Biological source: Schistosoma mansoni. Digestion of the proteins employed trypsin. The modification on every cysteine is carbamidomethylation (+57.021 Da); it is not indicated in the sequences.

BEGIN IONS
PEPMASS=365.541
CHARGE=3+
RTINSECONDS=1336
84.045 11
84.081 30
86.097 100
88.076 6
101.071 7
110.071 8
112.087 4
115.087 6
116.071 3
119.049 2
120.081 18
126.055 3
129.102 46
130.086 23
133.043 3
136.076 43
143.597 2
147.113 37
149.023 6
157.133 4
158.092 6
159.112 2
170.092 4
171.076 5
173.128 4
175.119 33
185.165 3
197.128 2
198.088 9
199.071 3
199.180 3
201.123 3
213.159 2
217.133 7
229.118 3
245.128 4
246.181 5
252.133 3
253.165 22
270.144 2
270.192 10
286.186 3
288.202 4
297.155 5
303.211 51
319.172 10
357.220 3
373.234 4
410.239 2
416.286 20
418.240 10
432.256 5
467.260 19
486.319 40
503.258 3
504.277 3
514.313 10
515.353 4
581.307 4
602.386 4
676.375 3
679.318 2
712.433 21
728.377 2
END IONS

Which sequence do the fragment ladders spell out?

For precursor m/z 365.541 and charge 3+: neutral mass 1093.601 Da.

The y series is read from the C-terminus and starts from water plus a proton (19.018):
y1 175.119: +156.101 = R
y2 303.211: +128.092 = K
y3 418.240: +115.029 = D
y4 581.307: +163.067 = Y
y5 728.377: +147.070 = F
Taking the last y ion from MH+ leaves 366.23 = a stretch of undetermined residues

Here is the b series, read from the N-terminus and starting from a proton (1.007):
b2 270.192: +269.185 = perhaps L/I + R (order unknown)
b4 514.313: +244.121 = perhaps F + P, or L/I + M (order unknown)

b 270.192 plus y 728.377 differs from the neutral mass plus two protons by 97.05 = P

Result: <269.185>PFYDKR, incomplete where a mass is shown.

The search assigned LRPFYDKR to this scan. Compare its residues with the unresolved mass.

The gap of 269.185 is LR, calculated 269.185.
Total: 1093.603 Da calculated, 1093.601 Da from the precursor.

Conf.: 99%
Assigned peaks:
| m/z | ion |
|---|---|
| 84.081 | immonium K-NH3 |
| 86.097 | immonium L/I |
| 112.087 | immonium R-NH3 |
| 120.081 | immonium F |
| 136.076 | immonium Y |
| 143.597 | y2-NH3++ |
| 158.092 | y1-NH3 |
| 175.119 | y1 |
| 217.133 | int PF-CO |
| 245.128 | int PF |
| 253.165 | b2-NH3 |
| 270.192 | b2 |
| 286.186 | y2-NH3 |
| 303.211 | y2 |
| 418.240 | y3 |
| 486.319 | a4 |
| 514.313 | b4 |
| 581.307 | y4 |
| 728.377 | y5 |